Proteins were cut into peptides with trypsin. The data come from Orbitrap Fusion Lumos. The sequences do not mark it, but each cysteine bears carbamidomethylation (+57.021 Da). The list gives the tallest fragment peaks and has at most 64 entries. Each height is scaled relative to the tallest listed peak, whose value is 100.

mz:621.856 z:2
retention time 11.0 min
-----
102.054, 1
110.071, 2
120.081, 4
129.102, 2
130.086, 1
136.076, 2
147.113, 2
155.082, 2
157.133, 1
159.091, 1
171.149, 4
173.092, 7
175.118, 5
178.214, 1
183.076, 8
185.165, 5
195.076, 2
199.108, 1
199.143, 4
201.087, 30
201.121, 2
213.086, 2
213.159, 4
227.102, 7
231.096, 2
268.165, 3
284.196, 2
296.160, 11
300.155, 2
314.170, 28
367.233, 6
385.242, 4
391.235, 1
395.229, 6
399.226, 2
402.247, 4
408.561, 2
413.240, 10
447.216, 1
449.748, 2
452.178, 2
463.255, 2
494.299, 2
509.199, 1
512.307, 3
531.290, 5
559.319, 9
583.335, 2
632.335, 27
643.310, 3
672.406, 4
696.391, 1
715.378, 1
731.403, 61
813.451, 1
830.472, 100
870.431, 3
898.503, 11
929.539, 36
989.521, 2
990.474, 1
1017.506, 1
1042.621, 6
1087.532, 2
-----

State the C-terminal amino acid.
R, arginine.

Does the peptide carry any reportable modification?
The answer is no.

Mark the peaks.
- 175.118: y1 +R
- 402.247: y3 +NL
- 531.290: y4 +E
- 632.335: y5 +T
- 731.403: y6 +V
- 830.472: y7 +V
- 929.539: y8 +V
- 1042.621: y9 +L
- 201.087: b2 +EA
- 314.170: b3 +L
- 413.240: b4 +V
- 512.307: b5 +V
- 813.451: y7-NH3
- 183.076: b2-H2O
- 296.160: b3-H2O
- 395.229: b4-H2O
- 494.299: b5-H2O
- 102.054: a1
- 173.092: a2
- 385.242: a4
- 171.149: internal VV-CO
- 185.165: internal LV-CO
- 199.143: internal VV
- 201.121: internal VT
- 213.086: internal TE-H2O
- 213.159: internal LV
- 231.096: internal TE
- 284.196: internal ALV

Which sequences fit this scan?
EALVVVTENLR
ID confidence: 99%
Lower-ranked matches: -

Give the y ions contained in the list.
y1, y3, y4, y5, y6, y7, y8 and y9.

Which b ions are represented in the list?
b2, b3, b4 and b5.